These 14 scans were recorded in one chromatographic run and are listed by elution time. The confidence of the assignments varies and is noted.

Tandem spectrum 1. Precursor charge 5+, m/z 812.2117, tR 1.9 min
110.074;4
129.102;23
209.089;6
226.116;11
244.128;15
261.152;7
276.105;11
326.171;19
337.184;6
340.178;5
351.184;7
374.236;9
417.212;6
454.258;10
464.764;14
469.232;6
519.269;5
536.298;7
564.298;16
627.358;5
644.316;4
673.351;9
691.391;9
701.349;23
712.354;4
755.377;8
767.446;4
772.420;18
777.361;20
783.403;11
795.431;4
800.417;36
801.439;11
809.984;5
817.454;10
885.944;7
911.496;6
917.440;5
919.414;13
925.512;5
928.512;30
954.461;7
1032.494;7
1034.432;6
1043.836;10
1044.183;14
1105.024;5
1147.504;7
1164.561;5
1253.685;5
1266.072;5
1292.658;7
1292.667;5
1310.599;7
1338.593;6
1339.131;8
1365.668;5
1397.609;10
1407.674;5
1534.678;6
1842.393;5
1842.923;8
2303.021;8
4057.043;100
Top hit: RPYFHVKPLDKPELENWHSYLDFIEREEDINK
Confidence: 0.90
PTMs: none
Backbone bonds with an ion: 14 of 31
Precursor neutral mass: 4056.022 Da
Stretches of unproven order: R1-F4, P8-D10, P12-E15, N16-W17, S19-L21, F23-I24, E25-D29, N31-K32
Fragment ions: y1-H2O at 129.102; y2-NH3 at 244.128; y2 at 261.152; int(PLD) at 326.171; b5²⁺ at 351.184; y3 at 374.236; b7²⁺ at 464.764; int(PELE) at 469.232; a4 at 536.298; b4 at 564.298; int(PYFHV) at 644.316; b11²⁺ at 691.391; b5 at 701.349; a6 at 772.420; b6-NH3 at 783.403; b13-H2O²⁺ at 795.431; b6 at 800.417; y14²⁺ at 885.944; b7-NH3 at 911.496; b15²⁺ at 925.512; b7 at 928.512; y15²⁺ at 954.461; y8 at 1032.494; y25³⁺ at 1043.836; b10 at 1253.685; y10 at 1292.658; y11 at 1407.674; b29²⁺ at 1842.393; precursor at 4057.043

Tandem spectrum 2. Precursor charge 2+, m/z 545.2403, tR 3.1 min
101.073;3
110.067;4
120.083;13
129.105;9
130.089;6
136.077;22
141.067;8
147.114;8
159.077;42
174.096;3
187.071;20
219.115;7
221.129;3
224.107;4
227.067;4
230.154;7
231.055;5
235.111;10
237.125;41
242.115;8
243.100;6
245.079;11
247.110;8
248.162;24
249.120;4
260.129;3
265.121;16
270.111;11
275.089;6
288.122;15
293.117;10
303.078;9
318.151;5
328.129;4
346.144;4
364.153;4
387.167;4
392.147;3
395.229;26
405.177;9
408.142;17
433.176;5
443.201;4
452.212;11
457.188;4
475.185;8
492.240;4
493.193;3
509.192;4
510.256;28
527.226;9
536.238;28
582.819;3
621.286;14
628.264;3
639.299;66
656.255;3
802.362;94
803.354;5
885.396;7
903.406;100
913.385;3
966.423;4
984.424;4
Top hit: DATYEDFTK
Confidence: 0.99
PTMs: none
Backbone bonds with an ion: 7 of 8
Precursor neutral mass: 1088.466 Da
Stretches of unproven order: D1-A2
Fragment ions: imm(F) at 120.083; y1-NH3 at 130.089; imm(Y) at 136.077; y1 at 147.114; a2 at 159.077; b2 at 187.071; int(ED-H2O) at 227.067; y2-H2O at 230.154; int(TY-CO) at 237.125; int(ED) at 245.079; int(TY-H2O) at 247.110; y2 at 248.162; a3 at 260.129; int(TY) at 265.121; b3-H2O at 270.111; b3 at 288.122; int(DFT) at 364.153; int(EDF) at 392.147; y3 at 395.229; int(YED) at 408.142; b4-H2O at 433.176; y7-H2O²⁺ at 443.201; y7²⁺ at 452.212; y4-H2O at 492.240; int(EDFT) at 493.193; int(TYED) at 509.192; y4 at 510.256; precursor-H2O²⁺ at 536.238; y5-H2O at 621.286; y5 at 639.299; y6 at 802.362; y7-H2O at 885.396; y7 at 903.406

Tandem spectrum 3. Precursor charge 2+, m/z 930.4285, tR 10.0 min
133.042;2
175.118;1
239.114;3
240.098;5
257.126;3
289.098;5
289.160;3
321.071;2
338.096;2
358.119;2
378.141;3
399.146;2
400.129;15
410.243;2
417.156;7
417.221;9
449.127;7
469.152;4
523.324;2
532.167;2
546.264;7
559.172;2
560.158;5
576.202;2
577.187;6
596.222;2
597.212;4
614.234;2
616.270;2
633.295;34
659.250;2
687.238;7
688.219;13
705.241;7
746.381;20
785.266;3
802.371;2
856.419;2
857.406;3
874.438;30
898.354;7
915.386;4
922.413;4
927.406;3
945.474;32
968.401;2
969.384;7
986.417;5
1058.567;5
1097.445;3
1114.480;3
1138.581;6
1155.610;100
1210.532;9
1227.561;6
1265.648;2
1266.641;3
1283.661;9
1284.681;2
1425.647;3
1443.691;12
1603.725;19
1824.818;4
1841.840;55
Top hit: QQC[+57.0215]C[+57.0215]QPLAQISEQNR
Confidence: 0.99
PTMs: carbamidomethylation on C3 and carbamidomethylation on C4
Backbone bonds with an ion: 13 of 14
Precursor neutral mass: 1858.842 Da
Stretches of unproven order: none
Fragment ions: imm(C(cam)) at 133.042; y1 at 175.118; b2-H2O at 239.114; b2-NH3 at 240.098; b2 at 257.126; int(QC[+57.0215]) at 289.098; y2 at 289.160; int(C[+57.0215]C[+57.0215]) at 321.071; b3-H2O at 399.146; b3-NH3 at 400.129; int(QPLA) at 410.243; b3 at 417.156; y3 at 417.221; int(QC[+57.0215]C[+57.0215]) at 449.127; int(PLAQI) at 523.324; y4 at 546.264; b4-H2O at 559.172; b4-NH3 at 560.158; b4 at 577.187; y5-NH3 at 616.270; y5 at 633.295; b5-H2O at 687.238; b5-NH3 at 688.219; b5 at 705.241; y6 at 746.381; b6-NH3 at 785.266; y13²⁺ at 802.371; y7-H2O at 856.419; y7-NH3 at 857.406; y7 at 874.438; b7-NH3 at 898.354; b7 at 915.386; y8 at 945.474; b8-H2O at 968.401; b8-NH3 at 969.384; b8 at 986.417; y9 at 1058.567; b9-NH3 at 1097.445; b9 at 1114.480; y10-NH3 at 1138.581; y10 at 1155.610; b10-NH3 at 1210.532; b10 at 1227.561; y11-H2O at 1265.648; y11-NH3 at 1266.641; y11 at 1283.661; y12 at 1443.691; y13 at 1603.725

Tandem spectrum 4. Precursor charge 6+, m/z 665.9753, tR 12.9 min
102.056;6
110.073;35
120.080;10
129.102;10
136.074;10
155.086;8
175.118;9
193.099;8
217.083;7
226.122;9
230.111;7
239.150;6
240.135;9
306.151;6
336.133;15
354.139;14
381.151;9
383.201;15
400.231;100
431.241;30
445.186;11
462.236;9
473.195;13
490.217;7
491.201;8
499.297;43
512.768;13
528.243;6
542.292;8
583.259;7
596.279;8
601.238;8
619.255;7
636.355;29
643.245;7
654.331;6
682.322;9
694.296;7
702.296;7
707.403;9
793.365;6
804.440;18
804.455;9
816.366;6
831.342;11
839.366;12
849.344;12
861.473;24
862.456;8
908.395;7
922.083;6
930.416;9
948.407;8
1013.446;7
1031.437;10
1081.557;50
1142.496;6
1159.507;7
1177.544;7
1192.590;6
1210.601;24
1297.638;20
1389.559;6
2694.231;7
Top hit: ESHHQTEVTQKPVFDHQDSFSNDSEGYGPAHVPQR
Confidence: 0.99
PTMs: none
Backbone bonds with an ion: 19 of 34
Precursor neutral mass: 3989.808 Da
Stretches of unproven order: E1-S2, T6-E7, T9-Q10, K11-F20, S21-D23, P33-Q34
Fragment ions: a1 at 102.056; imm(H) at 110.073; imm(F) at 120.080; imm(Y) at 136.074; y1 at 175.118; b2 at 217.083; b3-H2O at 336.133; b3 at 354.139; int(DHQ) at 381.151; y3-NH3 at 383.201; y3 at 400.231; y8²⁺ at 431.241; b4-H2O at 473.195; int(SHHQ) at 490.217; b4 at 491.201; y4 at 499.297; y9²⁺ at 512.768; b5-H2O at 601.238; b5 at 619.255; y5 at 636.355; b6-H2O at 702.296; y6 at 707.403; b20³⁺ at 793.365; y7 at 804.455; b7-H2O at 831.342; b7 at 849.344; y8 at 861.473; b8-H2O at 930.416; b8 at 948.407; b9-H2O at 1031.437; y10 at 1081.557; b10-H2O at 1159.507; b10 at 1177.544; y11-H2O at 1192.590; y11 at 1210.601; y12 at 1297.638; b23 at 2694.231

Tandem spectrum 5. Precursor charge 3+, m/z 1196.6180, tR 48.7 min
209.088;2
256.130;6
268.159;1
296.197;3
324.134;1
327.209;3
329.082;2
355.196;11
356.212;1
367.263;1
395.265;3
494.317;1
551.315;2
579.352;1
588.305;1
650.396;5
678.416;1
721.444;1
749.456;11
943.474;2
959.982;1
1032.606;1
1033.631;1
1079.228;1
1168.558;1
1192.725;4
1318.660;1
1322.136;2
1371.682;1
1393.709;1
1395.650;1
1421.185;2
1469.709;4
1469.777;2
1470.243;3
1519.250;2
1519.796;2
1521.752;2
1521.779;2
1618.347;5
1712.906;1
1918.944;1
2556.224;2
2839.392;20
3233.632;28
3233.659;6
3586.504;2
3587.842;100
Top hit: SPAVPVVVPVSPSPEVQPAGGDGAPKPQPEEQQQGK
Confidence: 0.90
PTMs: none
Backbone bonds with an ion: 13 of 35
Precursor neutral mass: 3586.832 Da
Stretches of unproven order: S1-A3, P5-V6, P12-Q17, P18-D22, G23-A24, P25-K26, P27-E31, Q32-K36
Fragment ions: b3 at 256.130; int(VPV) at 296.197; b4 at 355.196; int(VPVV) at 395.265; b6 at 551.315; y5 at 588.305; b7 at 650.396; b8 at 749.456; y19²⁺ at 959.982; b11 at 1032.606; y10 at 1168.558; y26²⁺ at 1322.136; y27²⁺ at 1371.682; y12 at 1393.709; y29²⁺ at 1469.709; y30²⁺ at 1519.250; y14 at 1521.779; y19 at 1918.944; y25 at 2556.224; y28 at 2839.392; y32 at 3233.632; precursor at 3587.842

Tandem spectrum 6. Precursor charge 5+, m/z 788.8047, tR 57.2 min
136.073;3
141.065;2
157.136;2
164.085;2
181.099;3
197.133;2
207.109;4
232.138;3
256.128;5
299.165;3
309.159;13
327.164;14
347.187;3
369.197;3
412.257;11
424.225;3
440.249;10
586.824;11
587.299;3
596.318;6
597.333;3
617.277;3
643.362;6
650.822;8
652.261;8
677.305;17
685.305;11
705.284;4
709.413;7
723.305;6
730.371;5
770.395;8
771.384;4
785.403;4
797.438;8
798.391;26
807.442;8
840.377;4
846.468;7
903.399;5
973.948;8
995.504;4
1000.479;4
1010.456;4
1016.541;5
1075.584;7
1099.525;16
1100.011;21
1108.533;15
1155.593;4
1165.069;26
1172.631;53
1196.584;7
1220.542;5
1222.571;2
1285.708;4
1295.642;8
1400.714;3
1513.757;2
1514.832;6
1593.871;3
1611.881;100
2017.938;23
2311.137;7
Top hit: AYGAQGHLPVSDVPHGSGTDAPTIPGTALPTQHLNLHGR
Confidence: 0.90
PTMs: none
Backbone bonds with an ion: 18 of 38
Precursor neutral mass: 3938.987 Da
Stretches of unproven order: A1-H7, P9-D12, P14-G16, S17-D20, P22-T23, G26-A28, T31-Q32, N35-L36, G38-R39
Fragment ions: imm(Y) at 136.073; a2 at 207.109; y2 at 232.138; int(PGT) at 256.128; int(PTQ) at 327.164; y3 at 369.197; int(LPTQ) at 440.249; y10²⁺ at 586.824; y5 at 596.318; y11²⁺ at 643.362; b7 at 685.305; y6 at 709.413; a8 at 770.395; y23³⁺ at 785.403; y15-H2O²⁺ at 797.438; b8 at 798.391; y7 at 846.468; b20²⁺ at 973.948; b21-H2O²⁺ at 1000.479; y9 at 1075.584; b23-H2O²⁺ at 1099.525; b23-NH3²⁺ at 1100.011; b23²⁺ at 1108.533; y10-NH3 at 1155.593; b24²⁺ at 1165.069; y10 at 1172.631; b12 at 1196.584; y11 at 1285.708; b13 at 1295.642; y14 at 1514.832; y15-H2O at 1593.871; y15 at 1611.881; b21 at 2017.938; b24-H2O at 2311.137

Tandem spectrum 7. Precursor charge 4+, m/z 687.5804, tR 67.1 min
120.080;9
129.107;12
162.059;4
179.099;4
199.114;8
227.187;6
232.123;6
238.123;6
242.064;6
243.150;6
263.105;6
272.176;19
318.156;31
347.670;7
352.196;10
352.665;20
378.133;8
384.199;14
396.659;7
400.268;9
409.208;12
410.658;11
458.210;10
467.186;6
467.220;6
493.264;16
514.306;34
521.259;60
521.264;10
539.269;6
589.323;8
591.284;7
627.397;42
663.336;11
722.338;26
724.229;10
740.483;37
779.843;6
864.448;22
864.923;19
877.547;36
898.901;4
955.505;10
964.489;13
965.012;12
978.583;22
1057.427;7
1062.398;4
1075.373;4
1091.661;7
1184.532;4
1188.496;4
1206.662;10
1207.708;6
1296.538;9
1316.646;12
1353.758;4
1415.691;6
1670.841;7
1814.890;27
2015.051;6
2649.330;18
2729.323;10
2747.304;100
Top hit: RSAS[+79.9663]HNSLSGSDDFDLTHLLNKPR
Confidence: 0.45
Other contenders: RS[+79.9663]ASHNSLSGSDDFDLTHLLNKPR, probability 0.35; RSASHNS[+79.9663]LSGSDDFDLTHLLNKPR, probability 0.15
Precursor neutral mass: 2746.292 Da
Fragment ions (top candidate): imm(F) at 120.080; y2 at 272.176; b6-H3PO4²⁺ at 318.156; int(LTH) at 352.196; b4-H3PO4 at 384.199; y3 at 400.268; b7²⁺ at 410.658; y4 at 514.306; b5-H3PO4 at 521.259; y5 at 627.397; b7-H3PO4 at 722.338; y6 at 740.483; b15-H3PO4²⁺ at 779.843; y15²⁺ at 864.448; y7 at 877.547; y17-H2O²⁺ at 955.505; y17²⁺ at 964.489; y8 at 978.583; y9 at 1091.661; b13-H3PO4 at 1296.538; y11 at 1353.758; y14 at 1670.841; y16 at 1814.890; y18 at 2015.051; precursor at 2747.304

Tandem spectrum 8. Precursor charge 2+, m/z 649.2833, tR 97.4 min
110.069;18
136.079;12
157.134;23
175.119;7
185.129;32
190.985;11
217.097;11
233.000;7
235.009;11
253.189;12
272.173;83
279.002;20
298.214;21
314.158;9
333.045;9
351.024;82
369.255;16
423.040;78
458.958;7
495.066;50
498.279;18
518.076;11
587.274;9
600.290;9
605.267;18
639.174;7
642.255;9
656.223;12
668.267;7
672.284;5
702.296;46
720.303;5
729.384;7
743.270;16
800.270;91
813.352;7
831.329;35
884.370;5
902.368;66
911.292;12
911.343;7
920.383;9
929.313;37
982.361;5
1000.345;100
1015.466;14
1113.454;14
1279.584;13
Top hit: ALIAEGSC[+57.0215]GS[+79.9663]PR
Confidence: 0.98
PTMs: carbamidomethylation on C8 and phosphorylation on S10
Backbone bonds with an ion: 7 of 11
Precursor neutral mass: 1296.552 Da
Stretches of unproven order: A1-L2, G6-S7, C8-S10
Fragment ions: a2 at 157.134; y1 at 175.119; b2 at 185.129; y2 at 272.173; b3 at 298.214; b4 at 369.255; precursor-H3PO4²⁺ at 600.290; y5 at 656.223; y7-H3PO4 at 702.296; y7 at 800.270; y8-H3PO4 at 831.329; y9-H3PO4 at 902.368; y8-H2O at 911.292; y8 at 929.313; y9-H2O at 982.361; y9 at 1000.345; y10-H3PO4 at 1015.466; y10 at 1113.454

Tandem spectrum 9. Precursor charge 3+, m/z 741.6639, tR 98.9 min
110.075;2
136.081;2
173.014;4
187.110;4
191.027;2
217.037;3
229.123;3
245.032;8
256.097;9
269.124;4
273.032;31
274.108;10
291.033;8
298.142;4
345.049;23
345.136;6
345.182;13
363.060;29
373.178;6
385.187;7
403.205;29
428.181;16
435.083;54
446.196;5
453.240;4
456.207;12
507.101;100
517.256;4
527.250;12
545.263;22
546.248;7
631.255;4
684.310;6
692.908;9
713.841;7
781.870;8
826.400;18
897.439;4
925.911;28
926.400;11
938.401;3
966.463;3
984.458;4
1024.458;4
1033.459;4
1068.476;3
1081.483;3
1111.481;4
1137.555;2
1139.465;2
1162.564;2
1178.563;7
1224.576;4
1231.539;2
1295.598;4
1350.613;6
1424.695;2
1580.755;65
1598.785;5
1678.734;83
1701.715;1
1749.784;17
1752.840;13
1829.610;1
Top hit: ASDVTAPGGGALSGGSRPS[+79.9663]DGGGGR
Confidence: 0.75
Other contenders: ASDVTAPGGGALSGGS[+79.9663]RPSDGGGGR, probability 0.15
Precursor neutral mass: 2221.970 Da
Fragment ions (top candidate): b3-H2O at 256.097; b3 at 274.108; a4 at 345.182; b4 at 373.178; y5 at 403.205; b5-H2O at 456.207; b6-H2O at 527.250; b6 at 545.263; y8-H3PO4 at 684.310; y17-H3PO4²⁺ at 713.841; y20-H3PO4²⁺ at 826.400; y21²⁺ at 925.911; y9 at 938.401; y22-H2O²⁺ at 966.463; y11-H3PO4 at 984.458; y23-NH3²⁺ at 1024.458; y12 at 1139.465; b17-NH3 at 1424.695; y19-H3PO4 at 1580.755; y19 at 1678.734; y20 at 1749.784; y21-H3PO4 at 1752.840

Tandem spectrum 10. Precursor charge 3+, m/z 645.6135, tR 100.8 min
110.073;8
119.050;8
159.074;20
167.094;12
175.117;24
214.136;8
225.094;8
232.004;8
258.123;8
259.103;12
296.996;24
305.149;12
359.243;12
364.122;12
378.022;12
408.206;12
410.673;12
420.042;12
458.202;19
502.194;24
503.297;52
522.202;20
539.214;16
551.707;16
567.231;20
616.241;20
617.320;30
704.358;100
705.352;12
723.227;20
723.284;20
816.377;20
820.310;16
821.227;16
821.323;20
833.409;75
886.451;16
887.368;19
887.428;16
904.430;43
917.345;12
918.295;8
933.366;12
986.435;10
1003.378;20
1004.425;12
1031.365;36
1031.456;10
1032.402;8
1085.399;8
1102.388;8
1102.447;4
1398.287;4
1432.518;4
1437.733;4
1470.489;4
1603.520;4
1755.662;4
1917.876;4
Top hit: DAQDHSS[+79.9663]PLAESNGSLAR
Confidence: 0.55
Other contenders: DAQDHS[+79.9663]SPLAESNGSLAR, probability 0.30
Precursor neutral mass: 1933.819 Da
Fragment ions (top candidate): imm(H) at 110.073; a2 at 159.074; y1 at 175.117; int(SNG) at 259.103; y3 at 359.243; y8-H2O²⁺ at 408.206; y5 at 503.297; b10²⁺ at 551.707; b11²⁺ at 616.241; y6 at 617.320; y7 at 704.358; b7-H3PO4 at 723.284; y8-NH3 at 816.377; b8-H3PO4 at 820.310; b7 at 821.227; y8 at 833.409; y9-H2O at 886.451; y9-NH3 at 887.428; y9 at 904.430; b8 at 918.295; a9 at 1003.378; b10-H3PO4 at 1004.425; b9 at 1031.365; b10-NH3 at 1085.399; b13 at 1432.518

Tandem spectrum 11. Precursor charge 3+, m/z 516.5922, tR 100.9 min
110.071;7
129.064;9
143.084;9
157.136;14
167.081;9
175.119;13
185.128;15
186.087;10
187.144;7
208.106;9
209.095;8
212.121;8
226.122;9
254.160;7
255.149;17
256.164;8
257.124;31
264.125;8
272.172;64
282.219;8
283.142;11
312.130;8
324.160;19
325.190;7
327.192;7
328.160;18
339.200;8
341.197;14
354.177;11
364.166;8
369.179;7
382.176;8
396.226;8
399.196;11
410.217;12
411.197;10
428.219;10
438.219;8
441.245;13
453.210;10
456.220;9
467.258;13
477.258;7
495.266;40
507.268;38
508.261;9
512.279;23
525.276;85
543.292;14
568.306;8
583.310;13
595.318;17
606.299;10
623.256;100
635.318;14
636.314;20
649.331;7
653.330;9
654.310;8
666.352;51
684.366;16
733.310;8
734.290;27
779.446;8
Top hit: LAAGQAATIQPSS[+79.9663]PR
Confidence: 0.95
PTMs: phosphorylation on S13
Backbone bonds with an ion: 9 of 14
Precursor neutral mass: 1546.755 Da
Stretches of unproven order: L1-A2, G4-Q5, I9-Q10, P11-S13
Fragment ions: int(AG) at 129.064; a2 at 157.136; y1 at 175.119; b2 at 185.128; int(GQ) at 186.087; y2-H2O at 254.160; y2-NH3 at 255.149; b3 at 256.164; int(AGQ) at 257.124; y2 at 272.172; y5²⁺ at 312.130; int(AAGQ) at 328.160; int(IQP) at 339.200; y3-H3PO4 at 341.197; y4-H3PO4 at 428.219; b5 at 441.245; b6 at 512.279; y5-H3PO4 at 525.276; b7 at 583.310; y5 at 623.256; y6-H3PO4 at 653.330; b8-H2O at 666.352; b8 at 684.366; y6-H2O at 733.310; y6-NH3 at 734.290; b9-H2O at 779.446

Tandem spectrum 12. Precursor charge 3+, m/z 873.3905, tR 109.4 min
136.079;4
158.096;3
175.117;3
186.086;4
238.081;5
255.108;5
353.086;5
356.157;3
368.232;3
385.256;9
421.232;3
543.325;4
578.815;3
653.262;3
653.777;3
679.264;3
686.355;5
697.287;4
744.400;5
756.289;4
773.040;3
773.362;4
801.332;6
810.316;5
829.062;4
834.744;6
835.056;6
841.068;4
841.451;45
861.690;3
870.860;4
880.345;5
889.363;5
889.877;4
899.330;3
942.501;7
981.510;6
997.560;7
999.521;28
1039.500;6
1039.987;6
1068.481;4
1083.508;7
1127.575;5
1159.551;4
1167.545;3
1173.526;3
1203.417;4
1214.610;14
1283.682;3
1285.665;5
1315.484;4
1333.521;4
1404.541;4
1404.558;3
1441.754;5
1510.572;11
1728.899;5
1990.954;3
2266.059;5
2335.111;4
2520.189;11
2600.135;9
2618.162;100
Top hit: RNAS[+79.9663]TSSDM[+15.9949]SSLASQGTPSNSAPLR
Confidence: 0.45
Other contenders: RNASTS[+79.9663]SDM[+15.9949]SSLASQGTPSNSAPLR, probability 0.20; RNAST[+79.9663]SSDM[+15.9949]SSLASQGTPSNSAPLR, probability 0.15; RNASTSS[+79.9663]DM[+15.9949]SSLASQGTPSNSAPLR, probability 0.10
Precursor neutral mass: 2617.150 Da
Fragment ions (top candidate): b2²⁺ at 136.079; y1 at 175.117; int(NA) at 186.086; int(NAS[+79.9663]) at 353.086; y3-NH3 at 368.232; y3 at 385.256; y8²⁺ at 421.232; y5 at 543.325; b13-H3PO4²⁺ at 653.777; b6-H2O at 679.264; y7 at 744.400; b15-H2O²⁺ at 801.332; b15²⁺ at 810.316; y8 at 841.451; b17-H2O²⁺ at 880.345; b17²⁺ at 889.363; b8 at 899.330; y9 at 942.501; y10-H2O at 981.510; y10 at 999.521; b22-H3PO4²⁺ at 1068.481; y11 at 1127.575; b24-H3PO4²⁺ at 1173.526; b11-NH3 at 1203.417; y12 at 1214.610; y13 at 1285.665; b12-H2O at 1315.484; b12 at 1333.521; b13 at 1404.541; precursor at 2618.162

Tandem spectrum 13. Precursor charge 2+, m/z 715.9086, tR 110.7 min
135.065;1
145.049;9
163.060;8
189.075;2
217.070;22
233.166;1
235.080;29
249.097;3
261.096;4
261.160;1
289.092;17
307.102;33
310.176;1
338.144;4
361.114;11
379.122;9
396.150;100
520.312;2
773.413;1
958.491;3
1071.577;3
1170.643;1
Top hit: FLVLNAAELAVDR
Confidence: 0.90
PTMs: none
Backbone bonds with an ion: 4 of 12
Precursor neutral mass: 1429.803 Da
Stretches of unproven order: F1-L2, N5-A6, A7-R13
Fragment ions: a2 at 233.166; b2 at 261.160; y7 at 773.413; y9 at 958.491; y10 at 1071.577; y11 at 1170.643

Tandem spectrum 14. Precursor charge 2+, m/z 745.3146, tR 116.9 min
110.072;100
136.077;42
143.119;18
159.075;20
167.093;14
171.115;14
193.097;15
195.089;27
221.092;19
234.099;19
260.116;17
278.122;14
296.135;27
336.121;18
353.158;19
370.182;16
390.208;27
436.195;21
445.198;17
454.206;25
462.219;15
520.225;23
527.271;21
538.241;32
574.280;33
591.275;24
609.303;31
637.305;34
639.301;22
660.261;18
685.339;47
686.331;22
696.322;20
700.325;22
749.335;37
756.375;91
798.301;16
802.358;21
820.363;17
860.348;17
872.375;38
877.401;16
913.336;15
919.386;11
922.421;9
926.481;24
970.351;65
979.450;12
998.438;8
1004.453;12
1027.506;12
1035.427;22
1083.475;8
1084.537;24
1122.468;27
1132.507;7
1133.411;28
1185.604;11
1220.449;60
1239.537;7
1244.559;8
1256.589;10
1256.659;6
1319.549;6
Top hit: GLVSYGDGS[+79.9663]PDSAGK
Confidence: 0.95
PTMs: phosphorylation on S9
Backbone bonds with an ion: 8 of 14
Precursor neutral mass: 1488.615 Da
Stretches of unproven order: G1-L2, P10-K15
Fragment ions: imm(Y) at 136.077; a2 at 143.119; b2 at 171.115; int(YGD) at 336.121; y6 at 574.280; y13²⁺ at 660.261; precursor-H3PO4²⁺ at 696.322; y8-H3PO4 at 700.325; b8 at 749.335; y8 at 798.301; y10-H3PO4 at 872.375; y9 at 913.336; y10 at 970.351; y11-H3PO4 at 1035.427; y12-H3PO4 at 1122.468; y11 at 1133.411; y12 at 1220.449

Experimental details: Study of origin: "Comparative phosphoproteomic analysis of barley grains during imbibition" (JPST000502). Embryos from imbibed half-grains were extracted in 8 M urea, digested with Lys-C and trypsin, and SDB-XC desalted. Phosphopeptides were enriched by HAMMOC titania tips and analysed by LC-MS/MS on a TripleTOF 5600. Sample conditions: organism: Hordeum vulgare; strain: Golden Promise; material: embryo; extract: phosphopeptide enrichment (HAMMOC, titania). The proteins were cleaved with trypsin. The instrument used was TripleTOF 5600.